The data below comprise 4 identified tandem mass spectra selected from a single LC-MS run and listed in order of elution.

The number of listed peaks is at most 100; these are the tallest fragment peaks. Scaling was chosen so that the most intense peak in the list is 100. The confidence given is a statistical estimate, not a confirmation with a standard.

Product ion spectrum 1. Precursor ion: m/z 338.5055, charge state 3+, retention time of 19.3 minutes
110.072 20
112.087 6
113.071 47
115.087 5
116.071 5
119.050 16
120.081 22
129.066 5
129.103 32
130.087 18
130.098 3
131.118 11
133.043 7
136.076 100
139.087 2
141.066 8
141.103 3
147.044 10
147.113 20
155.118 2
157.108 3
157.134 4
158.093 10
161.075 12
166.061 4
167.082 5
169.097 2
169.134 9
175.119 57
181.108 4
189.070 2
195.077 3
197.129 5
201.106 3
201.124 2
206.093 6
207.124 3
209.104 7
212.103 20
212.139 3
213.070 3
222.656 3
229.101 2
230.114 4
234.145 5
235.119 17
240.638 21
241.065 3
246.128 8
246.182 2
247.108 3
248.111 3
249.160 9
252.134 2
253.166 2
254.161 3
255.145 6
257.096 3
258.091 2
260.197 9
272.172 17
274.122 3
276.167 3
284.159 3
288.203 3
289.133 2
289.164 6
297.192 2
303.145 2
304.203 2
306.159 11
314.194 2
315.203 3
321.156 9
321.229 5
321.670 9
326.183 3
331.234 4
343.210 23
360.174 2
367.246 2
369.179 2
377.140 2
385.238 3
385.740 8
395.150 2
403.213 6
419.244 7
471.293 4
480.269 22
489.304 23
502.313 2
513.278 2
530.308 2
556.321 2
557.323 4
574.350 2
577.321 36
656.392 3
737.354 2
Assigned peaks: Imm-H = 110.07, Imm-R-NH3 = 112.09, Imm-C(cam) = 133.04, Imm-Y = 136.08, y1-H2O = 157.11, y1-NH3 = 158.09, y1 = 175.12, y4++ = 240.64, a2 = 249.16, y2-H2O = 254.16, y2-NH3 = 255.15, y2 = 272.17, y5++ = 289.16, y3-NH3 = 326.18, y3 = 343.21, y6++ = 369.18, internal C[+57.0215]PH = 395.15, y4 = 480.27, y5 = 577.32, y6 = 737.35
Possible sequences:
1. YIC[+57.0215]PHAPR - 99%

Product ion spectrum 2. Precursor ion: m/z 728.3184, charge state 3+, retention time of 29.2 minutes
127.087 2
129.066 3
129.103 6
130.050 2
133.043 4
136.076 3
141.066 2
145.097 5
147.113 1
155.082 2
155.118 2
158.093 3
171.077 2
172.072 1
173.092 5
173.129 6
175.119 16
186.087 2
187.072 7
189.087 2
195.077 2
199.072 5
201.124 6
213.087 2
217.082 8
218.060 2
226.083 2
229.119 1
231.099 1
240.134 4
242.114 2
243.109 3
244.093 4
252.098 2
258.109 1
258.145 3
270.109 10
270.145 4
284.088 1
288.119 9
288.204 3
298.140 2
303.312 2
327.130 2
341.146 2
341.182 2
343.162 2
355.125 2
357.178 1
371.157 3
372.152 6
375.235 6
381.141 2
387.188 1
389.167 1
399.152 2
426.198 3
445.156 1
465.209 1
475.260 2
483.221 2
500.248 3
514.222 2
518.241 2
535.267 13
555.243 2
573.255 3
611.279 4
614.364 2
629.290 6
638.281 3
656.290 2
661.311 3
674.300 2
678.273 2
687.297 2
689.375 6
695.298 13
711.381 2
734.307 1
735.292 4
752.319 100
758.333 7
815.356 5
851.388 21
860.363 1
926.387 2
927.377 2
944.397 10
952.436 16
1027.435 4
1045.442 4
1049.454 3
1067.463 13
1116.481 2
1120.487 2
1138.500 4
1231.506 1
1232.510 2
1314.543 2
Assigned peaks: b2 = 129.07, Imm-C(cam) = 133.04, internal TA-CO = 145.10, internal TA-H2O = 155.08, y1-NH3 = 158.09, internal GN = 172.07, internal TA = 173.09, internal TV-CO = 173.13, y1 = 175.12, internal EG = 187.07, internal DT-CO = 189.09, internal DT-H2O = 199.07, internal TV = 201.12, internal ET-H2O = 213.09, internal DT = 217.08, internal GC[+57.0215] = 218.06, b3-NH3 = 226.08, internal ET = 231.10, internal EK-H2O = 240.13, b5-NH3++ = 242.11, b3 = 243.11, internal NE = 244.09, internal EK = 258.15, internal GET-H2O = 270.11, internal GET = 288.12, y2 = 288.20, b4-NH3 = 355.13, b7-NH3++ = 371.16, b4 = 372.15, y3 = 375.24, internal EKE = 387.19, internal TADT = 389.17, y7++ = 426.20, internal EEGE = 445.16, b5-NH3 = 483.22, b5 = 500.25, b10-H2O++ = 514.22, y4-NH3 = 518.24, y4 = 535.27, b6-H2O = 611.28, b6 = 629.29, y5-NH3 = 678.27, y5 = 695.30, y6-H2O = 734.31, y6-NH3 = 735.29, y6 = 752.32, b7 = 758.33, b8 = 815.36, y7 = 851.39, b9-H2O = 926.39, b9-NH3 = 927.38, b9 = 944.40, y8 = 952.44, b10-H2O = 1027.44, b10 = 1045.44, y9-H2O = 1049.45, y9 = 1067.46, b11 = 1116.48, y10-H2O = 1120.49, y10 = 1138.50, b12 = 1231.51, b12 isotope = 1232.51, b13-H2O = 1314.54
Possible sequences:
1. AGNEKEEGETADTVGC[+57.0215]C[+57.0215]SLR - 99%

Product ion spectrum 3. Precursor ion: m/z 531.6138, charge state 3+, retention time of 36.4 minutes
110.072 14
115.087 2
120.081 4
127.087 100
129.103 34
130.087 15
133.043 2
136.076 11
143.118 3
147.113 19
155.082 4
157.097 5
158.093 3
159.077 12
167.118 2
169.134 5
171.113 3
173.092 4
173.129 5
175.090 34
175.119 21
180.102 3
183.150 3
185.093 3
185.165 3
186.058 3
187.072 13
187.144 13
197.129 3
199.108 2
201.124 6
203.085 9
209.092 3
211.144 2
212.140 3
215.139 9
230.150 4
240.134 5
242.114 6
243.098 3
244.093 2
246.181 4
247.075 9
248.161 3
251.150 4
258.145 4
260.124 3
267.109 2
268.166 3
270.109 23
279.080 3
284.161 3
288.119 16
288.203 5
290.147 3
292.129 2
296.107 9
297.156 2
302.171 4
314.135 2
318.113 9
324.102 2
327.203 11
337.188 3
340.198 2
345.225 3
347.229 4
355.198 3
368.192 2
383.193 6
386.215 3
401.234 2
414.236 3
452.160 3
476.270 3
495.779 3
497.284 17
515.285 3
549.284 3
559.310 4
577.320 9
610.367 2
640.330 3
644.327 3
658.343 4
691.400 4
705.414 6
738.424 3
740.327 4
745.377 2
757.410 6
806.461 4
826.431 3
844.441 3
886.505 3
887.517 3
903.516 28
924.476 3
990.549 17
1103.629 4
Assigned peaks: y1-H2O = 129.10, y1-NH3 = 130.09, y1 = 147.11, a2 = 175.09, b2 = 203.09, y2 = 246.18, internal DAT-H2O = 270.11, internal TLS-H2O = 284.16, internal DAT = 288.12, internal TLS = 302.17, b3 = 318.11, internal PTK = 327.20, y3 = 347.23, internal SPTK = 414.24, y4 = 476.27, y9++ = 495.78, y5-H2O = 559.31, y5 = 577.32, internal PTKTET = 658.34, y6 = 705.41, y7 = 806.46, y8 = 903.52, y9 = 990.55, y10 = 1103.63
Possible sequences:
1. AMDATLSPTKTETVK - 99%

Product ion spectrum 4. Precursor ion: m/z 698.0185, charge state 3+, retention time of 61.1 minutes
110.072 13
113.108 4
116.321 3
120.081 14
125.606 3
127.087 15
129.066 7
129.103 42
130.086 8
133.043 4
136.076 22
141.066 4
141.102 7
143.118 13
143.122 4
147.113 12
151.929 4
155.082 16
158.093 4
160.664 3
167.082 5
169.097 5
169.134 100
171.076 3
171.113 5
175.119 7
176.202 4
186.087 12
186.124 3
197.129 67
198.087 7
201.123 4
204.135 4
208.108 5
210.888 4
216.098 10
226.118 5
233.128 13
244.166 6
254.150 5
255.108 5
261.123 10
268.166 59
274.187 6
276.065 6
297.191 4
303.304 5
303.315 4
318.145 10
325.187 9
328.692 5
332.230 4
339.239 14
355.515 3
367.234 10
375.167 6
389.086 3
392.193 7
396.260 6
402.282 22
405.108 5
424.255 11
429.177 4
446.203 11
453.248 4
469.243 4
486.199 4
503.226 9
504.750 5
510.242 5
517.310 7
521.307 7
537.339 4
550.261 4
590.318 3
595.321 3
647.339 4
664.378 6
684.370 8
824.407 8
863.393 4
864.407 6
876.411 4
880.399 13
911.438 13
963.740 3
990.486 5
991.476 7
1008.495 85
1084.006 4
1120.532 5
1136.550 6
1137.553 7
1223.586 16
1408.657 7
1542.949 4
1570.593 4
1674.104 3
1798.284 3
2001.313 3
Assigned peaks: Imm-F = 120.08, internal GP-CO = 127.09, y1-H2O = 129.10, y1-NH3 = 130.09, Imm-C(cam) = 133.04, Imm-Y = 136.08, internal VA-CO = 143.12, y1 = 147.11, internal GP = 155.08, internal GQ-CO = 158.09, a2 = 169.13, internal VA = 171.11, internal GQ = 186.09, b2 = 197.13, internal QS-H2O = 198.09, internal QS = 216.10, internal QP = 226.12, internal PY-CO = 233.13, internal VGP = 254.15, internal PY = 261.12, b3 = 268.17, internal GPY = 318.15, internal AVGP = 325.19, a4 = 339.24, b4 = 367.23, internal GPYG = 375.17, a5 = 396.26, y3 = 402.28, b5 = 424.26, internal PYGQ = 446.20, y8++ = 504.75, y4 = 517.31, b6 = 521.31, y5 = 664.38, b7 = 684.37, y6 = 824.41, y7 = 911.44, y8-H2O = 990.49, y8 = 1008.50, y9 = 1136.55, y9 isotope = 1137.55, y10 = 1223.59, y12 = 1408.66
Possible sequences:
1. PVAVGPYGQSQPSC[+57.0215]FDRVK - 99%

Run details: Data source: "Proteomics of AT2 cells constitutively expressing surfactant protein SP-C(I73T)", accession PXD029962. Species sampled: Mus musculus. Sample details: strain: C57BL/6J; material: isolated lung alveolar type 2 cells; genotype: wild type (WT/CreERT). Cleaved with trypsin. Acquisition details: instrument Q Exactive HF, fragmentation HCD.